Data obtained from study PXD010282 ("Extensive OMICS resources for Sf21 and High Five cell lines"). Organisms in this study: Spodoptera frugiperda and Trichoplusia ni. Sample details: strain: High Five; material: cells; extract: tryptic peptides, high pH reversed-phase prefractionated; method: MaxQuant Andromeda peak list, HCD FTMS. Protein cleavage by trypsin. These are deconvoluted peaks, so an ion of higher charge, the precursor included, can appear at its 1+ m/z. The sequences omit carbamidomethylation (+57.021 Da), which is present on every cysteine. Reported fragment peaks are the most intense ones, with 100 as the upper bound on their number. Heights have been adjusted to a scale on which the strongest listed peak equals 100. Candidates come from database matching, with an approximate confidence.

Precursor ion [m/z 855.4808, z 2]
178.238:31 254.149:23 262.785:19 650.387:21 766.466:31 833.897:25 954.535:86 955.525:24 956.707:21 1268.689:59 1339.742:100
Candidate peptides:
#1 LSAVANSISTPAPKPTR: 0.90
Formula: C74H128N22O24
Monoisotopic mass: 1708.9472 Da
Intensity explained: 68%
Bonds covered: 4 of 16
Labelled peaks: {"254.149": "b3-18", "766.466": "y7", "954.535": "y9", "1268.689": "y12", "1339.742": "y13"}